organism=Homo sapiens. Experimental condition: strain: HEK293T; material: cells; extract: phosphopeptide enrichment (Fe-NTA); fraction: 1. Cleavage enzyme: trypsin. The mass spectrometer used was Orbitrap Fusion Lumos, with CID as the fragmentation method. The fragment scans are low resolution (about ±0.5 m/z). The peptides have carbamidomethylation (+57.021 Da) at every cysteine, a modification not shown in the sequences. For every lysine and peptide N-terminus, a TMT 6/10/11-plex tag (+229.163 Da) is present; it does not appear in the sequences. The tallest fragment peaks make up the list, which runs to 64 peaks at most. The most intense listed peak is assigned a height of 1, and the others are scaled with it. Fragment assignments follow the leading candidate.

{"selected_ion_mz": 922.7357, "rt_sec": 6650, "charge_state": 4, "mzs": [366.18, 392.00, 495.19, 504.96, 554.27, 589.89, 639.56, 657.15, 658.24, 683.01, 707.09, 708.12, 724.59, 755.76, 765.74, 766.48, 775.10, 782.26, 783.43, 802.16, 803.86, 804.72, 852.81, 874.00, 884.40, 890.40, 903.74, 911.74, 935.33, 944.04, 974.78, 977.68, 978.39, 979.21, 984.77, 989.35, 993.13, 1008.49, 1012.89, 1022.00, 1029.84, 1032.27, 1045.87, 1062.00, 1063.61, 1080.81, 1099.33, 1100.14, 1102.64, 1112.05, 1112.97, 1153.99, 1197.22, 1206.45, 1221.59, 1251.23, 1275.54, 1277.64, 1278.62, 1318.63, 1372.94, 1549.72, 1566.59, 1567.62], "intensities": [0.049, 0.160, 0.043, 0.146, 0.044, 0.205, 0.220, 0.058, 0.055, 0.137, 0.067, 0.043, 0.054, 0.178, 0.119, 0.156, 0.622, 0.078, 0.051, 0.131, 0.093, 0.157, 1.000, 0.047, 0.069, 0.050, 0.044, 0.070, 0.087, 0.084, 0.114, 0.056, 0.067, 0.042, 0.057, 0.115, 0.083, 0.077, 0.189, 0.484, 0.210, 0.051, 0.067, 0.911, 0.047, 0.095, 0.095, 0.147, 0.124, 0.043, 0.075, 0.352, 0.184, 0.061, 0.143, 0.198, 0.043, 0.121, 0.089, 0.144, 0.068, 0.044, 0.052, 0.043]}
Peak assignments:
* 392.00 = y5^2
* 504.96 = y7^2
* 589.89 = b9^2
* 639.56 = b10^2
* 683.01 = b11^2
* 707.09 = y11^2
* 755.76 = y12^2
* 803.86 = y13^2
* 852.81 = y14^2
* 911.74 = y6
* 944.04 = b17-98^2
* 993.13 = b17^2
* 1012.89 = y17^2 or y18-98^2
* 1062.00 = y18^2
* 1112.05 = y19^2
* 1153.99 = y20-18^2 or y20-17^2
* 1197.22 = y21-18^2
* 1277.64 = b10
* 1278.62 = b10 M+1
* 1566.59 = b13
* 1567.62 = b13 M+1
Peptide: YPLCSADAAVSTTPPGS(ph)PPPPPPLPEPPVLK
Estimated confidence: favoured, 80%
Next best: YPLCSADAAVSTT(ph)PPGSPPPPPPLPEPPVLK (outside chance, 5%)
From protein: Death-inducer obliterator 1 (DIDO1, Q9BTC0)
Observed mass: 3686.914 Da